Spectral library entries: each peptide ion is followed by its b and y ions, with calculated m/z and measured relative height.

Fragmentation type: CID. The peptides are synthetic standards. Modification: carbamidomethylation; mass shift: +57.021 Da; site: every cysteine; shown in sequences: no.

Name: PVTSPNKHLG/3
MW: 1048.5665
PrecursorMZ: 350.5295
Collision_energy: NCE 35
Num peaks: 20
189.123 30 y2
197.128 27 b2
227.642 13 y4²⁺
284.664 2 y5²⁺
298.176 12 b3
326.182 15 y3
333.190 94 y6²⁺
362.703 2 b7²⁺
376.706 14 y7²⁺
385.208 14 b4
427.230 100 y8²⁺
431.233 71 b8²⁺
454.277 14 y4
476.764 81 y9²⁺
482.261 6 b5
487.775 12 b9²⁺
568.320 5 y5
665.373 19 y6
724.399 4 b7
752.405 2 y7

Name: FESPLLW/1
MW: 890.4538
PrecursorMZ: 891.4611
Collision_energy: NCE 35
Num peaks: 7
277.118 1 b2
318.181 4 y2
364.150 2 b3
528.318 34 y4
574.287 8 b5
615.350 14 y5
687.371 100 b6

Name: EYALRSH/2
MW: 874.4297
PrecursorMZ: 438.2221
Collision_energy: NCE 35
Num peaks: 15
156.077 17 y1
243.109 12 y2
256.651 6 y4²⁺
292.169 17 y5²⁺
293.113 28 b2
360.687 3 b6²⁺
364.150 13 b3
373.701 35 y6²⁺
399.210 41 y3
477.234 2 b4
512.294 42 y4
583.331 100 y5
633.336 10 b5
720.367 14 b6
746.394 1 y6